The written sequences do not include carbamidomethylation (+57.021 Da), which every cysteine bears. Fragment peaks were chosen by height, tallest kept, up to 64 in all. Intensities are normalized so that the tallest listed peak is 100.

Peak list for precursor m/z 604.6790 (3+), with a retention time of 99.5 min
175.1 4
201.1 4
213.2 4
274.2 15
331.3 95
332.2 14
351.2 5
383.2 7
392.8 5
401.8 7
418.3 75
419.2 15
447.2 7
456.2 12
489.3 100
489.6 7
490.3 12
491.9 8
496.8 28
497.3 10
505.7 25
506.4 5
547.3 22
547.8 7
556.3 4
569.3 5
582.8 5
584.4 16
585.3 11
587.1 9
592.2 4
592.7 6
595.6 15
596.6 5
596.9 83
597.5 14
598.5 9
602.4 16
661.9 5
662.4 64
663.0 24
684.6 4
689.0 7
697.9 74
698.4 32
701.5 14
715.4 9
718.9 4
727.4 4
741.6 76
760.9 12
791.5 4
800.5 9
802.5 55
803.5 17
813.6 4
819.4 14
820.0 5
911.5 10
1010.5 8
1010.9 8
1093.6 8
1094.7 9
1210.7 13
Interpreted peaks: 175.1 (y1 +R), 274.2 (y2 +V), 331.3 (y3 +G), 418.3 (y4 +S), 489.3 (y5 +A), 602.4 (y6 +L), 701.5 (y7 +V), 802.5 (y8 +T), 401.8 (y8++), 715.4 (y15++), 800.5 (y17++ +GL), 213.2 (b2 +VL), 383.2 (b4 +GL), 497.3 (b6 +GG), 911.5 (b10), 456.2 (b10++), 1010.5 (b11 +V), 505.7 (b11++), 556.3 (b12++ +T), 1210.7 (b13 +V), 662.4 (b14++ +L), 697.9 (b15++ +A), 741.6 (b16++ +S), 819.4 (b18++ +GV), 584.4 (y6-H2O), 791.5 (y17-H2O++), 496.8 (b11-H2O++), 1093.6 (b12-H2O), 547.3 (b12-H2O++), 596.9 (b13-H2O++), 689.0 (b15-H2O++), 760.9 (b17-H2O++), 419.2 (y4 isotope), 803.5 (y8 isotope)
Peptide call: VLGLGGAQNTVTVLASGVR (0.99)
PTMs: none
Calculated monoisotopic mass: 1811.0265 Da
Error: -6.2 ppm
Matched intensity: 78%
Cleavages seen: 12 of 18
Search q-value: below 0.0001
Source protein: Ras-GAP domain-containing protein (AB1Y20_012070, A0AB34IN32)
Protein's organism: Prymnesium parvum
Residues whose order the peaks leave open: V1-L2, G3-L4, A7-T10

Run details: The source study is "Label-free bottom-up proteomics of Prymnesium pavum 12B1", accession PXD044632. Sample species: Prymnesium parvum. Conditions of this sample: strain: 12B1; material: lyophilized cell pellet; extract: tryptic peptides (urea/SDS lysate). The protease here was trypsin. MS/MS on Orbitrap Fusion, fragmentation by CID. Fragments were measured at unit resolution, so match them within 0.5 m/z.